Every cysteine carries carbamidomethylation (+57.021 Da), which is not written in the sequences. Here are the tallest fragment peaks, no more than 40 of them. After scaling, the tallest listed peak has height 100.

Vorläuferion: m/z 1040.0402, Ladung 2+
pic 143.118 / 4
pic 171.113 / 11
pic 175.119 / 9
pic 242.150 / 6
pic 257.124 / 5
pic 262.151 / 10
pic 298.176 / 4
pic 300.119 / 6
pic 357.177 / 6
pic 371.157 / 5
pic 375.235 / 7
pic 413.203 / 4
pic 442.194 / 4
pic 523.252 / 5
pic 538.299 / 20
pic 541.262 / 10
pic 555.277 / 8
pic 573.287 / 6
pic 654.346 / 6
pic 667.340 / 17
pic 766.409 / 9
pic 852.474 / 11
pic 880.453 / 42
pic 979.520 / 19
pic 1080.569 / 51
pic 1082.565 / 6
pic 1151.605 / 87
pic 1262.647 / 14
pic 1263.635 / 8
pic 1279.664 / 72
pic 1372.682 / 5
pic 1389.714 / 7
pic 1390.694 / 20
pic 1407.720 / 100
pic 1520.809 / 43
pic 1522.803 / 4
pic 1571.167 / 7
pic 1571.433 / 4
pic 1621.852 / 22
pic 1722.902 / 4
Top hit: VAADTTLQQATVNVEYISR (99%)
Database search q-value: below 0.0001
Protein match: Guanine nucleotide-binding protein subunit beta (G4VA12)
Position in protein: 24-42
Species: Schistosoma mansoni
Neutral mass: 2078.066 Da
Matched peaks:
m/z 143.118: a2
m/z 171.113: b2
m/z 175.119: y1
m/z 242.150: b3
m/z 257.124: internal-QQ
m/z 262.151: y2
m/z 357.177: b4
m/z 375.235: y3
m/z 538.299: y4
m/z 541.262: b6-H2O
m/z 654.346: b7-H2O
m/z 667.340: y5
m/z 766.409: y6
m/z 880.453: y7
m/z 979.520: y8
m/z 1080.569: y9
m/z 1151.605: y10
m/z 1262.647: y11-NH3
m/z 1279.664: y11
m/z 1389.714: y12-H2O
m/z 1390.694: y12-NH3
m/z 1407.720: y12
m/z 1520.809: y13
m/z 1621.852: y14
m/z 1722.902: y15

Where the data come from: The biological source of the sample is Schistosoma mansoni. The peptides result from digestion with trypsin.